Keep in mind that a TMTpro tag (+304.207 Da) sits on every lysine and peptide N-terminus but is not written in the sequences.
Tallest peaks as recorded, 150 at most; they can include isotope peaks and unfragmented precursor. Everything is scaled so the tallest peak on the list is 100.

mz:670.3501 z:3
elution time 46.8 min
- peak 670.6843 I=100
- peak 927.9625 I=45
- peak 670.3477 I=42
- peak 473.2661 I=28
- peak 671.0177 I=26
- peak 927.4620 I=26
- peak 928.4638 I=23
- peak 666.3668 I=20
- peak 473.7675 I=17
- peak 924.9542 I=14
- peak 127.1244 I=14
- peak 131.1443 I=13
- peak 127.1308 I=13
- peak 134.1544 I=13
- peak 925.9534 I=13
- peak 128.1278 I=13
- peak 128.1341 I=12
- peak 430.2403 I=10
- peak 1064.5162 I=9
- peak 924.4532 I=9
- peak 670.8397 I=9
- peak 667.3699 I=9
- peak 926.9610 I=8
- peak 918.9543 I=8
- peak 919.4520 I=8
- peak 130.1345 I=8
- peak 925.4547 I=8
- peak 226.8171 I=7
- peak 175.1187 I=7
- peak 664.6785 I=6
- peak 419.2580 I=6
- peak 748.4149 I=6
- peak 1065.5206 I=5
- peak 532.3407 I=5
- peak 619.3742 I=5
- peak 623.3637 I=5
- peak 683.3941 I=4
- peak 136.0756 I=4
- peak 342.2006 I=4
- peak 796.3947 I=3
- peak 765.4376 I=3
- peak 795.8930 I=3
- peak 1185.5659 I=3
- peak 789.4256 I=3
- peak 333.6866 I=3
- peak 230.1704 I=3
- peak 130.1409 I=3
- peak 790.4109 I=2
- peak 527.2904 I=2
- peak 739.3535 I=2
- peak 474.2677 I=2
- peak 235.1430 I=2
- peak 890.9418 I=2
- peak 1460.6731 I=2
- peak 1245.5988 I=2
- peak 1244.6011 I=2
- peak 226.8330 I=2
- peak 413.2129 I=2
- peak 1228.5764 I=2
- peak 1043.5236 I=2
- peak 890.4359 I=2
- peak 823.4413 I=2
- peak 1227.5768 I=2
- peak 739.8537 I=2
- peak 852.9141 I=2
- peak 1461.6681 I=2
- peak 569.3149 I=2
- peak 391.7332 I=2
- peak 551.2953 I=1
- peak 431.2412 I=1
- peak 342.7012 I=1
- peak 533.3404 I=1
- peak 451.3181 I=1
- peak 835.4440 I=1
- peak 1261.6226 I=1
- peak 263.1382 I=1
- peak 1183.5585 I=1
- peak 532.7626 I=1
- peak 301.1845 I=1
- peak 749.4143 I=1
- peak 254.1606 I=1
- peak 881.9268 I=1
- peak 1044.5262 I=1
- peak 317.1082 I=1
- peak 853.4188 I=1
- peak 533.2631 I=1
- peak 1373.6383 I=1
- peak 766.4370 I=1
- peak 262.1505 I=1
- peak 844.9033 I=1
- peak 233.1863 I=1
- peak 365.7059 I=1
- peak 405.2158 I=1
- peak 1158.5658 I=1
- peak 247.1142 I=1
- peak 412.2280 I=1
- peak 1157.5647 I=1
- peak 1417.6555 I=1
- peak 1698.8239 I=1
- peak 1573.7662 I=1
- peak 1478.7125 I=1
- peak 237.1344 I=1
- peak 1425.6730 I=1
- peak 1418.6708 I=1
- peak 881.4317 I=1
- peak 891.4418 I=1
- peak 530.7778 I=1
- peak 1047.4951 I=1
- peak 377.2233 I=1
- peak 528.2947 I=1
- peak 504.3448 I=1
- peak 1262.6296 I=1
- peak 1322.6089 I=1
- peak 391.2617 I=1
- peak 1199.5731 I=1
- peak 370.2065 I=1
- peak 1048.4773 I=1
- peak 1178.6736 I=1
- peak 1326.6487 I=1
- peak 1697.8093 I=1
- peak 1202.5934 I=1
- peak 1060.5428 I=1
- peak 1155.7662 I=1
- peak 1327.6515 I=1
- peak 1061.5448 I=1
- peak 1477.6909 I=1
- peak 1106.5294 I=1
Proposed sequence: NLSESNDYVPRPASR
Reliability: 99%
Formula: C79[13C]7H138N24[15N]2O29 | Calculated monoisotopic mass: 2008.0299 Da | Precursor error: -0.7 ppm | Share of listed intensity explained: 67% | Cleavages seen: 12 of 14 | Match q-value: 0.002
Assigned peaks: {"127.1244": "reporter ion", "127.1308": "reporter ion", "128.1278": "reporter ion", "128.1341": "reporter ion", "130.1345": "reporter ion", "130.1409": "reporter ion", "131.1443": "reporter ion", "134.1544": "reporter ion", "136.0756": "imm. Y", "175.1187": "y1", "235.1430": "int. YV-CO", "254.1606": "int. PR", "262.1505": "y2", "263.1382": "int. YV", "317.1082": "int. SND", "333.6866": "y6-NH3++", "342.2006": "y6++", "342.7012": "y6++ iso1", "391.2617": "a1", "391.7332": "y7++", "412.2280": "y4-H2O", "413.2129": "y4-NH3", "419.2580": "b1", "430.2403": "y4", "431.2412": "y4 iso1", "473.2661": "y8++", "473.7675": "y8++ iso1", "474.2677": "y8++ iso2", "504.3448": "a2", "530.7778": "y9++", "532.3407": "b2", "533.3404": "b2 iso1", "569.3149": "y5-NH3", "619.3742": "b3", "664.6785": "p-NH3+++", "666.3668": "y6-NH3", "667.3699": "y6-NH3 iso1", "670.3477": "p+++", "670.6843": "p+++ iso1", "671.0177": "p+++ iso2", "683.3941": "y6", "739.3535": "y13++", "739.8537": "y13++ iso1", "748.4149": "b4", "749.4143": "b4 iso1", "765.4376": "y7-NH3", "766.4370": "y7-NH3 iso1", "790.4109": "b11++", "795.8930": "y14++", "796.3947": "y14++ iso1", "835.4440": "b5", "1043.5236": "y9-NH3", "1044.5262": "y9-NH3 iso1", "1047.4951": "b7-NH3", "1060.5428": "y9", "1061.5448": "y9 iso1", "1064.5162": "b7", "1065.5206": "b7 iso1", "1157.5647": "y10-NH3", "1158.5658": "y10-NH3 iso1", "1227.5768": "b8", "1228.5764": "b8 iso1", "1244.6011": "y11-NH3", "1245.5988": "y11-NH3 iso1", "1261.6226": "y11", "1262.6296": "y11 iso1", "1326.6487": "b9", "1327.6515": "b9 iso1", "1373.6383": "y12-NH3", "1460.6731": "y13-NH3", "1461.6681": "y13-NH3 iso1", "1477.6909": "y13", "1573.7662": "y14-NH3"}

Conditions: Protein digestion was performed with trypsin. Instrument: Orbitrap Fusion Lumos.